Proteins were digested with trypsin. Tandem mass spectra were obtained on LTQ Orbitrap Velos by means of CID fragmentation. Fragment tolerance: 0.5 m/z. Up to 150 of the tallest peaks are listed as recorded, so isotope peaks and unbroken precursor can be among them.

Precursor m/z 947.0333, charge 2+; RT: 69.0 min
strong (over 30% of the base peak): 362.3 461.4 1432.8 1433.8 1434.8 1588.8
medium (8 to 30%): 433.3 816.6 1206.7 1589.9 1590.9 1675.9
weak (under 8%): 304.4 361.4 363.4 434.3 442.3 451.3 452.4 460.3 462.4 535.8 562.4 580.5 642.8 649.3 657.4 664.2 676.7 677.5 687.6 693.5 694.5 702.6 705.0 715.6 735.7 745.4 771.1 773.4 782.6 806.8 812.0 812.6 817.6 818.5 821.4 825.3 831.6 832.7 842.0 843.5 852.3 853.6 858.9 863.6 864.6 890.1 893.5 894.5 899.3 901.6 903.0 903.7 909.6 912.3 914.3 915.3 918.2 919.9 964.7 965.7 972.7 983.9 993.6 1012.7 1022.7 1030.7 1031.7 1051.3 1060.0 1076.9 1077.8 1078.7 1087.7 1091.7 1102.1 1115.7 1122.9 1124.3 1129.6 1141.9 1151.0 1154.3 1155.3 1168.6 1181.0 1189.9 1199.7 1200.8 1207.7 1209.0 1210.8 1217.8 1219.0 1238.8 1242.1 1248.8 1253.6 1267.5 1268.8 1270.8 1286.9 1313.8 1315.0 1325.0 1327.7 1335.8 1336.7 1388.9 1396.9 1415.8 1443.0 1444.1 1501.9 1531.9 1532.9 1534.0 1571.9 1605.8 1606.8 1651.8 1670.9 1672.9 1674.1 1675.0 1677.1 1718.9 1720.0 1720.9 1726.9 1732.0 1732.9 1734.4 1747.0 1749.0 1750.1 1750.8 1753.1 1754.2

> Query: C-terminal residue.
Arginine, written R.

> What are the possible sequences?
1. (itraq8)-GVPEELTGLLEYLR [0.99]

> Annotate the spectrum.
362.3 b1, 363.4 b1 M+1, 433.3 y3-H2O or a2, 451.3 y3, 452.4 y3 M+1, 461.4 b2, 462.4 b2 M+1, 687.6 b4, 693.5 y5, 816.6 b5, 817.6 b5 M+1, 863.6 y7, 901.6 a6, 964.7 y8, 965.7 y8 M+1, 1030.7 b7, 1031.7 b7 M+1, 1077.8 y9, 1087.7 b8, 1200.8 b9, 1206.7 y10, 1207.7 y10 M+1, 1313.8 b10, 1315.0 b10 M+1, 1335.8 y11, 1336.7 y11 M+1, 1415.8 y12-NH3, 1432.8 y12, 1433.8 y12 M+1, 1443.0 b11, 1444.1 b11 M+1, 1531.9 y13, 1532.9 y13 M+1, 1605.8 b12, 1606.8 b12 M+1